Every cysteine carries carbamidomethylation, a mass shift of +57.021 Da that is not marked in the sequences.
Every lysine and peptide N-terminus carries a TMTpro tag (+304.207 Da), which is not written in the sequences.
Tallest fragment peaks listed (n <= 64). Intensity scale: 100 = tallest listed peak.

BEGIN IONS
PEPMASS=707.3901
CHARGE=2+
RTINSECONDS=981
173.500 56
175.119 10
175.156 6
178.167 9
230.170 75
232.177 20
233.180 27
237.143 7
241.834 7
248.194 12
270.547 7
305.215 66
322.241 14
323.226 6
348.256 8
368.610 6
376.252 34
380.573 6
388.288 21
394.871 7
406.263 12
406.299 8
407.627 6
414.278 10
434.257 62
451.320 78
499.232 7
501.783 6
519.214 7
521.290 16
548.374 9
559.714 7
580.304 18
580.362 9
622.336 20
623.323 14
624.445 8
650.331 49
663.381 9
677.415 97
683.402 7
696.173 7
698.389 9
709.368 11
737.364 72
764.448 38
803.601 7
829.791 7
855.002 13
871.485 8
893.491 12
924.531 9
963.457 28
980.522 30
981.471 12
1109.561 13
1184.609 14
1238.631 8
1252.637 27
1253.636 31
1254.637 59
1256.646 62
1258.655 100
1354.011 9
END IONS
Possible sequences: {"ESESPEK": "99%"}
Modified residues: only the fixed ones
Monoisotopic mass: 1412.7644 Da
Precursor error: +0.9 ppm
Bonds covered: 6 of 6
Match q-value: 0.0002
Order taken from the database: none
What each peak is: whole tag = 305.22, a(1) = 406.26, b(1) = 434.26, y(1) = 451.32, b(2) = 521.29, y(2) = 580.36, a(3) = 622.34, b(3) = 650.33, y(3) = 677.42, parent-18^2 = 698.39, a(4) = 709.37, b(4) = 737.36, y(4) = 764.45, y(5) = 893.49, b(6) = 963.46, y(6) = 980.52

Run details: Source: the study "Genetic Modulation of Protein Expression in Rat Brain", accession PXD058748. The analysed material came from Rattus norvegicus. Sample conditions: material: whole brain. The proteins were cleaved with trypsin. MS/MS on Orbitrap Fusion, fragmentation by HCD.